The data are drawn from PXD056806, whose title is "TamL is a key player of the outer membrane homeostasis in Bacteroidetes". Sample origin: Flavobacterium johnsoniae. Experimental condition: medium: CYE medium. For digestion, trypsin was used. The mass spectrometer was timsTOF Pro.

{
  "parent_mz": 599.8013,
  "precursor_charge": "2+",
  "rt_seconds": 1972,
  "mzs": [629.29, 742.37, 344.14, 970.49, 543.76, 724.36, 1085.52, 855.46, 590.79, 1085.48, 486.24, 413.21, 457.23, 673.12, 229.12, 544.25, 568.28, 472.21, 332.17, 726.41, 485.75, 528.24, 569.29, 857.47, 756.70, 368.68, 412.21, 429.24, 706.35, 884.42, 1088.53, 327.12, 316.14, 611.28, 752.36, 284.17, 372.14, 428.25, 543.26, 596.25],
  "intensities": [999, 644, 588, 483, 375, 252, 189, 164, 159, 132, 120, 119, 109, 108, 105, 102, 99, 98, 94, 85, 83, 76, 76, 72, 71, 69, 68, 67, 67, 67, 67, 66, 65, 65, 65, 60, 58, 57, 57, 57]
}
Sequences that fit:
- LDDLLTDEHK (0.99)
Precursor error: +0.3 ppm | Intensity explained: 66% | Backbone bonds with an ion: 8 of 9
Ion assignments:
- 229.12: b2
- 284.17: y2
- 344.14: b3
- 413.21: y3
- 429.24: a4
- 457.23: b4
- 485.75: y8²⁺
- 528.24: y4
- 543.26: y9²⁺
- 590.79: p-H2O²⁺
- 611.28: y5-H2O
- 629.29: y5
- 724.36: y6-H2O
- 742.37: y6
- 855.46: y7
- 970.49: y8
- 1085.52: y9